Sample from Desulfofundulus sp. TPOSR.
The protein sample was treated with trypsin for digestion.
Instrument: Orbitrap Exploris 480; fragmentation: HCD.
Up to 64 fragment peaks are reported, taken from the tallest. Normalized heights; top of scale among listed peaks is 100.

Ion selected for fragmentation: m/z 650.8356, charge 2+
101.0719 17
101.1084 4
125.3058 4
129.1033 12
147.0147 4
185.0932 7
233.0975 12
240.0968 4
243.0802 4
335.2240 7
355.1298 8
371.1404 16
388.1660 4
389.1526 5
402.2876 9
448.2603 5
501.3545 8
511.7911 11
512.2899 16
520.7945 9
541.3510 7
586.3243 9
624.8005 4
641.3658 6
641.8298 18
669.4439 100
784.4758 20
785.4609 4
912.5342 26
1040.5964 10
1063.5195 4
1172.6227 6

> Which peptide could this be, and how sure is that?
EMQQDPAVVRK
Est. probability: 90%

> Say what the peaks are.
Q immonium = 101.0719; K immonium = 101.1084; y(1)-H2O = 129.1033; a(2) = 233.0975; b(2)-H2O = 243.0802; y(6)^2 = 335.2240; b(3)-H2O = 371.1404; internal MQQ = 388.1660; b(3) = 389.1526; y(3) = 402.2876; y(8)-NH3^2 = 448.2603; y(4) = 501.3545; y(9)-H2O^2 = 511.7911; y(9)-NH3^2 = 512.2899; y(9)^2 = 520.7945; y(10)^2 = 586.3243; precursor-H2O^2 = 641.8298; y(6) = 669.4439; y(7) = 784.4758; y(8) = 912.5342; y(9) = 1040.5964

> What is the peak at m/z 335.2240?
m/z 335.2240 is identified as y(6)^2, representing the last 6 residues (PAVVRK), charge 2+.

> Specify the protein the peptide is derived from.
Trigger factor (tig, A0A1M6IYP4, Desulfofundulus thermosubterraneus), residues 388 to 398.